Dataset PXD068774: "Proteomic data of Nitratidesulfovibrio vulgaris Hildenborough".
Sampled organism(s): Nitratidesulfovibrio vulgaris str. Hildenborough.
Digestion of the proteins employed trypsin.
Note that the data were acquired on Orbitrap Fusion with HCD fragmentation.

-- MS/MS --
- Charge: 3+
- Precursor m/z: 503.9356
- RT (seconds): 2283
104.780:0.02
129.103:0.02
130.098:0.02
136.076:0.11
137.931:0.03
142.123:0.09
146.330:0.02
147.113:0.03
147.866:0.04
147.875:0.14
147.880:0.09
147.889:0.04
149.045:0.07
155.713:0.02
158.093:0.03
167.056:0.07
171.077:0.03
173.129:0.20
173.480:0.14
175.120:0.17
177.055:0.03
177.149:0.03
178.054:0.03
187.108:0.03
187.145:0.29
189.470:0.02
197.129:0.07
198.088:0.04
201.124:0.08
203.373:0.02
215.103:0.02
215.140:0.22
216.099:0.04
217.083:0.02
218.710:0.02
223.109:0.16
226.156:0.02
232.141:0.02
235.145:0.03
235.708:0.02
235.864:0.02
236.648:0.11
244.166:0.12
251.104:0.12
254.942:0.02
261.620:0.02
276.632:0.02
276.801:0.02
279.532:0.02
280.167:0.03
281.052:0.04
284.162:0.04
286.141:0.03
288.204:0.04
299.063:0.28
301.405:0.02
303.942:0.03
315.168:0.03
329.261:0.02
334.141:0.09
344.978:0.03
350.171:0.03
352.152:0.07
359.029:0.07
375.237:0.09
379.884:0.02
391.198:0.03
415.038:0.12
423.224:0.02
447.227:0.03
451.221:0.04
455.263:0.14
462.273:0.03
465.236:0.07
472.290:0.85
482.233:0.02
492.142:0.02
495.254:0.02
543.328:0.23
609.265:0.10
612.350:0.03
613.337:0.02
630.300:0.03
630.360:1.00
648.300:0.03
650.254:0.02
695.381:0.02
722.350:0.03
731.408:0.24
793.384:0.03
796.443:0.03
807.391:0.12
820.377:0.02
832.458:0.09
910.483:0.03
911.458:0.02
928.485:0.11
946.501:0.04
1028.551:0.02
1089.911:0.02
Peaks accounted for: y1 = 175.120 | y2 = 288.204 | y3 = 375.237 | y4 = 472.290 | y4++ = 236.648 | y5 = 543.328 | y6 = 630.360 | y7 = 731.408 | y8 = 832.458 | y9 = 946.501 | b2 = 215.140 | b4 = 465.236 | y1-NH3 = 158.093 | y4-NH3 = 455.263 | y6-H2O = 612.350 | y6-NH3 = 613.337 | y9-H2O = 928.485 | y10-NH3 = 1028.551 | b2-H2O = 197.129 | b3-H2O = 284.162 | b4-H2O = 447.227 | a2 = 187.145 | internal SI-CO = 173.129 | internal NT-H2O = 198.088 | internal SI = 201.124 | internal NT = 216.099 | internal SY-CO = 223.109 | internal SY = 251.104 | internal VNT = 315.168 | internal TSY-H2O = 334.141 | internal SYV = 350.171 | internal TSY = 352.152 | internal TSYV = 451.221 | immonium Y = 136.076
Candidate: ITSYVNTTSAPSIR (99%)
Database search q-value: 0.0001; Protein: Methyl-accepting chemotaxis protein, putative (DVU_2309, Q729P1); Order not shown by the fragments: I1-T2, S3-Y4